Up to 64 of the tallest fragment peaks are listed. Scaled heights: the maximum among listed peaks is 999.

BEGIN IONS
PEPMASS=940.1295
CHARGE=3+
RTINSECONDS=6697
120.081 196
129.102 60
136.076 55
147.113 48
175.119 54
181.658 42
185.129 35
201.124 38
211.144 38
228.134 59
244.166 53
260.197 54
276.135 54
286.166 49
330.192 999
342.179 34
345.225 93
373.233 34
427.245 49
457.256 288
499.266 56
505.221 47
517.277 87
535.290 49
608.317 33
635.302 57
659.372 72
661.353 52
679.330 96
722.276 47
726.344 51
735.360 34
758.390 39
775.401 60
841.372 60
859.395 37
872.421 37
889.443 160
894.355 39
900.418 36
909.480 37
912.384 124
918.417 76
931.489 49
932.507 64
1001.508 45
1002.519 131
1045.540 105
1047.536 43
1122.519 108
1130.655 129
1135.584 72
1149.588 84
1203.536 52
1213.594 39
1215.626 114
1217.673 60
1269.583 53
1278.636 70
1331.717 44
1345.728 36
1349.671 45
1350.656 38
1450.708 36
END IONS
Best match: DKDM(+15.99)TYAAPLFVTAEFINNNTGEIK
Est. probability: 0.99
PTMs: oxidation on M4 | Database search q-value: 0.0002 | Order taken from the database: D1-A8, N20-E23
Annotated peaks:
- immonium F, 120.081
- y1-H2O, 129.102
- immonium Y, 136.076
- y1, 147.113
- y2, 260.197
- int(INN), 342.179
- b9^2+, 505.221
- b11^2+, 635.302
- y6, 661.353
- b13-H2O^2+, 726.344
- b13^2+, 735.360
- y7, 775.401
- y8-NH3, 872.421
- y8, 889.443
- b8-H2O, 894.355
- b16-NH3^2+, 900.418
- b8, 912.384
- y9, 1002.519
- b10, 1122.519
- y10, 1149.588
- b11, 1269.583
- y11, 1278.636
- y12, 1349.671
- b12-H2O, 1350.656
- y13, 1450.708

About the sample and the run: Organism: Mycobacterium tuberculosis H37Rv. Proteins were subjected to digestion with trypsin. MS instrument: Orbitrap Eclipse.